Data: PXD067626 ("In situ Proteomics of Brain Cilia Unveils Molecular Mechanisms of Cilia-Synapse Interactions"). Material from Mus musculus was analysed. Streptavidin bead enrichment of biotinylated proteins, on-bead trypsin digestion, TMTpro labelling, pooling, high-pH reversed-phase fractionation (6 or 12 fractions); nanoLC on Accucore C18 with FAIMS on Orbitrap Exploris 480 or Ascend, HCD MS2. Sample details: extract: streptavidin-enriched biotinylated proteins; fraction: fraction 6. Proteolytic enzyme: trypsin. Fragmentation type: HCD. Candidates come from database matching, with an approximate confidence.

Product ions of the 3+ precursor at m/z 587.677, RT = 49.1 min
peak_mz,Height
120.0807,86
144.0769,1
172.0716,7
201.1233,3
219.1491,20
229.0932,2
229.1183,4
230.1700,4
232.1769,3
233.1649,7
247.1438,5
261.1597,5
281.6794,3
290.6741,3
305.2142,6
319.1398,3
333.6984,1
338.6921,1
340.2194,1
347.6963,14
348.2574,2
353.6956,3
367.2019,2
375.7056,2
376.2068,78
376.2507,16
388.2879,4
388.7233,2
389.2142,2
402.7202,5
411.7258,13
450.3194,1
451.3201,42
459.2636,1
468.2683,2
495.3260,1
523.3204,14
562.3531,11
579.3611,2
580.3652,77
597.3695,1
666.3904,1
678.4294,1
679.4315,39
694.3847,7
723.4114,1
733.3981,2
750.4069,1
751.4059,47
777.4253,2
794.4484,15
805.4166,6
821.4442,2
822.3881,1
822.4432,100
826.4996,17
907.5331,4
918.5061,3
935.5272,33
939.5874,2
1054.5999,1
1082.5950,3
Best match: [TMTpro]-AFGNGALFVEK[TMTpro] - 99%
PTMs: a TMTpro tag on the N-terminus and a TMTpro tag on K11 | Backbone bonds with an ion: 9 of 10 | Specificity: one end was not made by the enzyme
Labelled peaks:
mz,ion
120.0807,immonium F
144.0769,int(GN-CO)
172.0716,int(GN)
201.1233,int(VE-CO)
219.1491,int(FV-CO)
229.0932,int(GNG)
229.1183,int(VE)
233.1649,int(LF-CO)
247.1438,int(FV)
261.1597,int(LF)
281.6794,y2-H2O 2+
305.2142,whole tag
319.1398,int(FGN)
340.2194,y3 2+
348.2574,a1
376.2507,b1
451.3201,y1
495.3260,a2
523.3204,b2
562.3531,y2-H2O
580.3652,y2
666.3904,a4
679.4315,y3
694.3847,b4
723.4114,a5
733.3981,b5-H2O
751.4059,b5
794.4484,a6
805.4166,b6-NH3
822.4432,b6
826.4996,y4
907.5331,a7
918.5061,b7-NH3
935.5272,b7
939.5874,y5
1054.5999,a8
1082.5950,b8